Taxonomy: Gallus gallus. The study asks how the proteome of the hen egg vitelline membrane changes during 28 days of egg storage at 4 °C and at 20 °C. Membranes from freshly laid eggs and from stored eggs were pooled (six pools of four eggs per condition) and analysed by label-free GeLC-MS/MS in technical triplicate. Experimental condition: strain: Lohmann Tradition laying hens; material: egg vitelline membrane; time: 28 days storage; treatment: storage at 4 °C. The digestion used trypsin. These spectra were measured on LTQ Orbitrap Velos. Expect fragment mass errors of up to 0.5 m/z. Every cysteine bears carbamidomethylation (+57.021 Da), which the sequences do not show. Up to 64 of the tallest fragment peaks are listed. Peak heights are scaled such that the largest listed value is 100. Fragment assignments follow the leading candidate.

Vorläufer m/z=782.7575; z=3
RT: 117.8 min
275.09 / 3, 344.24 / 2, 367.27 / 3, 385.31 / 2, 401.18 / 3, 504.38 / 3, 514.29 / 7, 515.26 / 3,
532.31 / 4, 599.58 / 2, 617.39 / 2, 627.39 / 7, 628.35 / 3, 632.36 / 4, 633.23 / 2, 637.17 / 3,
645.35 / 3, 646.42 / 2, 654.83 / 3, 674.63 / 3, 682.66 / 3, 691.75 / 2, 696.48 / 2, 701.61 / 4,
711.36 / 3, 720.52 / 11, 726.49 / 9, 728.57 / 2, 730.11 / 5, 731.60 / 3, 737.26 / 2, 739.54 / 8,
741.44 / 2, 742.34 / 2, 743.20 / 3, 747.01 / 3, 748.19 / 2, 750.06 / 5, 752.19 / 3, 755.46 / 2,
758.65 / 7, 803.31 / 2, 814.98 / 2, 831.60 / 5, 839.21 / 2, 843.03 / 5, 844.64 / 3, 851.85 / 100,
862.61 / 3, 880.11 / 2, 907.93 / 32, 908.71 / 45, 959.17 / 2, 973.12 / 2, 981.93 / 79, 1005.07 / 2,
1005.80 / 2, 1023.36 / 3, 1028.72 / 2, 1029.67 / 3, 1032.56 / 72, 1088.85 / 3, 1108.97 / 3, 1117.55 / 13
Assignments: 275.09 y2, 632.36 y5, 731.60 y6, 844.64 y7, 701.61 y12^2, 758.65 y13^2, 851.85 y14^2, 907.93 y15^2, 981.93 y16^2, 726.49 y18^3, 1117.55 y19^2, 532.31 b5, 645.35 b6, 831.60 b7, 367.27 b4-18, 514.29 b5-18, 627.39 b6-18, 720.52 y18-17^3 or y18-18^3, 739.54 y19-17^3 or y19-18^3, 515.26 b5-18 isotope, 628.35 b6-18 isotope, 633.23 y5 isotope
First choice: LGLTFLWNEEDALLVELDKK
Assignment confidence: 99%
Modified residues: none
Formula: C109H172N24O33
Precursor mass error: -0.5 ppm
Backbone bonds with an ion: 11 of 19
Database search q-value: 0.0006
Source protein: VWFD domain-containing protein (MUC5ACL, A0A8V0ZTK4)
Protein positions: 132-151
Species: Gallus gallus
Precursor neutral mass: 2345.251 Da
Stretches of unproven order: L3-T4, E9-L13, E16-D18